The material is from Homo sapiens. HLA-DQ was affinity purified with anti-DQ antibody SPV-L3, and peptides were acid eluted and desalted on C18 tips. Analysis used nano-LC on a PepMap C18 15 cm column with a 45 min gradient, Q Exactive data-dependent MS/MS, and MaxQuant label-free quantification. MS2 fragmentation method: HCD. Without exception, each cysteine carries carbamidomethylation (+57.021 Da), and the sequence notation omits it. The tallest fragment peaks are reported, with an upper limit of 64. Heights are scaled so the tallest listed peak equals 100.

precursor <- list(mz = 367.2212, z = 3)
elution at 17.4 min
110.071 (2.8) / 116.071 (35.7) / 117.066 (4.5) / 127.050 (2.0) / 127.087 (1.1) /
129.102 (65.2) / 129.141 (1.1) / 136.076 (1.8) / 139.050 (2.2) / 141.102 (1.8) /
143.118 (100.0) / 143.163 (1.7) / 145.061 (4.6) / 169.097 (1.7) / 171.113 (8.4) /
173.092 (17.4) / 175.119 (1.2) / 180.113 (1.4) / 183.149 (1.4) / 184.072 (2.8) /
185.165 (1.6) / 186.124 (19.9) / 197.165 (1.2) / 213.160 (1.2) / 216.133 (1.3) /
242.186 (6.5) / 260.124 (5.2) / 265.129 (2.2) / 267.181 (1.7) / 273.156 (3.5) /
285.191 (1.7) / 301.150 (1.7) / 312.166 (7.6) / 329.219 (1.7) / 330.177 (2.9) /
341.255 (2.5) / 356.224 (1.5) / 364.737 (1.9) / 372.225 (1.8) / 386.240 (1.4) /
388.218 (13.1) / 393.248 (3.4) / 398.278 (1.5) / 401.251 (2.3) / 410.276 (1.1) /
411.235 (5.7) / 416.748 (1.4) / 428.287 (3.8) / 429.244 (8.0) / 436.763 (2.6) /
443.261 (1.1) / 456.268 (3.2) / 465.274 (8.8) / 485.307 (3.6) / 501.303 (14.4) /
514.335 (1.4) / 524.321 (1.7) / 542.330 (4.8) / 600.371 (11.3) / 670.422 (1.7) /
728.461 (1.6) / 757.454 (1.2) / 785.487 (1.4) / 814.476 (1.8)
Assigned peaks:
116.071: y_1 +P
173.092: y_2 +G
260.124: y_3 +S
388.218: y_4 +K
501.303: y_5 +L
600.371: y_6 +V
728.461: y_7 +K
364.737: y_7^2
785.487: y_8 +G
393.248: y_8^2
436.763: y_9^2 +S
465.274: y_10^2 +G
171.113: b_2 +GI
356.224: y_7-17^2
456.268: y_10-18^2
143.118: a_2
117.066: int. GS-28
127.050: int. GS-18
145.061: int. GS
185.165: int. VL-28
186.124: int. GK
213.160: int. VL
216.133: int. KS
242.186: int. LK
273.156: int. SGK
285.191: int. GKV
329.219: int. LKS
330.177: int. GSGK
341.255: int. KVL
372.225: int. SGKV
386.240: int. LKSG
398.278: int. GKVL
428.287: int. VLKS
Proposed peptide: GIGSGKVLKSGP
Certainty: 0.99
Modifications: none; Chemical formula: C48H86N14O15; Calculated monoisotopic mass: 1098.6397 Da; Cleavages seen: 10 of 11; Protein: Legumain (LGMN, Q99538); Position in protein: 126-137; Precursor neutral mass: 1098.642 Da